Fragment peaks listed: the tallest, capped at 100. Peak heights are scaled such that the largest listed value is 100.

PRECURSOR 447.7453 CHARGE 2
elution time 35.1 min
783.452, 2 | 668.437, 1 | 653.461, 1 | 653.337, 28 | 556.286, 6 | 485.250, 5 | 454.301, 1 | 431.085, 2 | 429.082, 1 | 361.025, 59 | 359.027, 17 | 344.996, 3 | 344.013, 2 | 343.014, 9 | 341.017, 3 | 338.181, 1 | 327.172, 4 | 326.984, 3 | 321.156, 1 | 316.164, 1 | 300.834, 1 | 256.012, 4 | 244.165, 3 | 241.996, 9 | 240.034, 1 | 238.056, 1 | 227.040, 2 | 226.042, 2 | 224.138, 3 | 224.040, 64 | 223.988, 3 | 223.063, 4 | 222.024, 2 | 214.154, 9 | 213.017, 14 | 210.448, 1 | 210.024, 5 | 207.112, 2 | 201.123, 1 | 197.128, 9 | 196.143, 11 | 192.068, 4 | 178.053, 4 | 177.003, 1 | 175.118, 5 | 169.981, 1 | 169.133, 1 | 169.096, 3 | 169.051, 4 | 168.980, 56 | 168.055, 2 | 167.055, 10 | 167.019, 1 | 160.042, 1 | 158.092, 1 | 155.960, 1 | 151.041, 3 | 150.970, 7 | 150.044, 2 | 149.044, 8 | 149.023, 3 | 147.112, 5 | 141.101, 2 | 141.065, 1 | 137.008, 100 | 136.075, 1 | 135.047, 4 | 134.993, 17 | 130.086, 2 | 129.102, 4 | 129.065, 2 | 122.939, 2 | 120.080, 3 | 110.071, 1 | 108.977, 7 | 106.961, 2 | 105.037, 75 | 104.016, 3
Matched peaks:
175.118: y1 +R
338.181: y2 +Y
485.250: y3 +F
556.286: y4 +A
653.337: y5 +P
327.172: y5++
158.092: y1-NH3
321.156: y2-NH3
224.138: b2-H2O
214.154: a2
120.080: imm F
136.075: imm Y
Peptide call: QLPAFYR
Reliability: 90%
Lower-ranked matches: -
Formula: C43H63N11O10
Monoisotopic mass: 893.4759 Da
Error: +0.1 ppm

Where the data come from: Protease used: trypsin. Acquired on Q Exactive HF.